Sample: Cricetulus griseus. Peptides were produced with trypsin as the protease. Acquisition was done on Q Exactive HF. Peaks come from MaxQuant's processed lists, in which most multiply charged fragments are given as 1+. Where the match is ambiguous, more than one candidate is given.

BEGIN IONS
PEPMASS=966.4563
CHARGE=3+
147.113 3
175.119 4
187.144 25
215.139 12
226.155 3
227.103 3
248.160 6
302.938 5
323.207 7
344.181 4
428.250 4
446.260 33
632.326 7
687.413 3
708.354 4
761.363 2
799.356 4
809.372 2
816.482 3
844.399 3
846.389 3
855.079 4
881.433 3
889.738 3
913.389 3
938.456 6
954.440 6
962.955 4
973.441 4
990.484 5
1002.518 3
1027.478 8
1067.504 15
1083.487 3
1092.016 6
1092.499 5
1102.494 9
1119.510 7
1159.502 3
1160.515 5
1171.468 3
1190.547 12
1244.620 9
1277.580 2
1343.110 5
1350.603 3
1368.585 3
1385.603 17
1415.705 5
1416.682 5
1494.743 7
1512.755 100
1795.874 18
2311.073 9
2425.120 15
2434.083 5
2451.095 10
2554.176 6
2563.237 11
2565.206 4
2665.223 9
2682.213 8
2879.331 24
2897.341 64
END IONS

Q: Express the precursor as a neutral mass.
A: First m/z − 1.00728, then × 3: 2896.347 Da.

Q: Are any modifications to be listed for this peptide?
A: No modifications to list.

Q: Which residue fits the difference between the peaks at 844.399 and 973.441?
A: A difference of 129.042 is observed; it matches glutamate (E), residue mass 129.043.

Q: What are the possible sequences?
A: TLEENKEEEGPEPPKAETQEGEPTTK (0.99)

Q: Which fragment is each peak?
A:
147.113: y1
248.160: y2
446.260: y4
632.326: y6
761.363: y7
990.484: y9
1119.510: y10
1190.547: y11
1415.705: y13
708.354: y13^2+
1512.755: y14
1795.874: y17
962.955: y18^2+
1027.478: y19^2+
1092.016: y20^2+
2311.073: y21
2425.120: y22
2554.176: y23
1277.580: y23^2+
215.139: b2
344.181: b3
844.399: b7
973.441: b8
1102.494: b9
1159.502: b10
1385.603: b12
954.440: b17^2+
428.250: y4-18
1494.743: y14-18
1083.487: y20-17^2+
2665.223: y24-18
1368.585: b12-17
2434.083: b22-18
187.144: a2
2897.341: precursor
226.155: internal PK
227.103: internal PE
323.207: internal PPK

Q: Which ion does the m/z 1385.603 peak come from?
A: m/z 1385.603: b12, the first 12 residues (TLEENKEEEGPE), charge 1+.

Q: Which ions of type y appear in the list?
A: y1, y2, y4, y6, y7, y9, y10, y11, y13, y14, y17, y18, y19, y20, y21, y22 and y23.